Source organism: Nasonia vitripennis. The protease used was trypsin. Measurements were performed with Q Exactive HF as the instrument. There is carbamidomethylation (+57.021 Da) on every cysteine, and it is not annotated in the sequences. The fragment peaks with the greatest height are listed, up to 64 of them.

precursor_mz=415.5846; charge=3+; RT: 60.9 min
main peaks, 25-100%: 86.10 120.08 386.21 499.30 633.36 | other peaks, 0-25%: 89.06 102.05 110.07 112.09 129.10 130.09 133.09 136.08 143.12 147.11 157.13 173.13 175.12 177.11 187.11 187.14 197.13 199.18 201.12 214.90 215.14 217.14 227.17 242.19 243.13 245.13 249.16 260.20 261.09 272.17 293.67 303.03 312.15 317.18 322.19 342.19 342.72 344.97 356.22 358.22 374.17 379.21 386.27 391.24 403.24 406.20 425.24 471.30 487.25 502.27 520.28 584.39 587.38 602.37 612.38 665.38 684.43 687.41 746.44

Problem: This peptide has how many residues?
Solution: It contains 11 residues.

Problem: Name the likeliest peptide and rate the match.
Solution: RATGIILEMIK [0.99]

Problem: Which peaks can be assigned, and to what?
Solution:
86.10 Imm-L/I
102.05 Imm-E
112.09 Imm-R-NH3
129.10 y1-H2O
130.09 y1-NH3
147.11 y1
199.18 internal-II-CO
215.14 internal-LE-CO
217.14 internal-MI-CO
227.17 internal-II
242.19 y2-H2O
243.13 internal-LE
245.13 internal-MI
260.20 y2
261.09 internal-EM
317.18 y5^2+
356.22 internal-ILE
358.22 a4
374.17 internal-LEM
386.21 b4
391.24 y3
471.30 a5
487.25 internal-ILEM
499.30 b5
502.27 y4-H2O
520.28 y4
584.39 a6
612.38 b6
633.36 y5
746.44 y6

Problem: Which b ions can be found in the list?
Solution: b4, b5 and b6.